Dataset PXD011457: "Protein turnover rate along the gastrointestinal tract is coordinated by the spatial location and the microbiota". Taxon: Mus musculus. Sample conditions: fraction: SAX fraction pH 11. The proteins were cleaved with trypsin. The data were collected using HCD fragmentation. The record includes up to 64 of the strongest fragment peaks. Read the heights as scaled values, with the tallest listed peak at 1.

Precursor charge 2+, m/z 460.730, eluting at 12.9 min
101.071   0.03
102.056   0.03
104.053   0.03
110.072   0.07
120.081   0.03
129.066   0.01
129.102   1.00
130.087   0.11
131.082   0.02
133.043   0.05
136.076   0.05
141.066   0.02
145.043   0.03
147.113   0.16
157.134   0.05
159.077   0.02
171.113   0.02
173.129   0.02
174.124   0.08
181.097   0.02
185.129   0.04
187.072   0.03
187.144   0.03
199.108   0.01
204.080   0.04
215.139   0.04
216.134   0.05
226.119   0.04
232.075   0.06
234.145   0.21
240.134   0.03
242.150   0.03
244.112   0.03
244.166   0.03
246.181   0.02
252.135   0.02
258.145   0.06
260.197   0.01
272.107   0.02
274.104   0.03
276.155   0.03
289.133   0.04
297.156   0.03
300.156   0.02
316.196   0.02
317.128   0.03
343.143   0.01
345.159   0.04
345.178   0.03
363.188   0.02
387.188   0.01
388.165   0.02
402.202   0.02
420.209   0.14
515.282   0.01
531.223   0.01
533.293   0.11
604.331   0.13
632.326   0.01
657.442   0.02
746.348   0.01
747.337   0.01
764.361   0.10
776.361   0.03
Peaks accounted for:
mz,ion
147.113,y1 +K
234.145,y2 +S
363.188,y3 +E
420.209,y4 +G
533.293,y5 +L
604.331,y6 +A
764.361,y7 +C[Carbamidomethyl]
317.128,b2 +[Carbamidomethyl]-VC[Carbamidomethyl]
388.165,b3 +A
130.087,y1-NH3
216.134,y2-H2O
345.178,y3-H2O
402.202,y4-H2O
515.282,y5-H2O
258.145,y5-H2O 2+
746.348,y7-H2O
747.337,y7-NH3
129.102,a1
289.133,a2
157.134,int(AL-CO)
159.077,int(GE-CO)
171.113,int(LG)
185.129,int(AL)
187.072,int(GE)
204.080,int(C[Carbamidomethyl]A-CO)
232.075,int(C[Carbamidomethyl]A)
242.150,int(ALG)
274.104,int(GES)
300.156,int(LGE)
345.159,int(C[Carbamidomethyl]AL)
387.188,int(LGES)
102.056,E immonium
133.043,C(cam) immonium
Leading candidate: [Carbamidomethyl]-VC[Carbamidomethyl]ALGESK (prob. 90%)
Chemical formula: C37H65N11O14S
Monoisotopic mass: 919.4433 Da
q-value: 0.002
Protein match: WD repeat-containing protein 1 (Wdr1, O88342)
Protein's organism: Mus musculus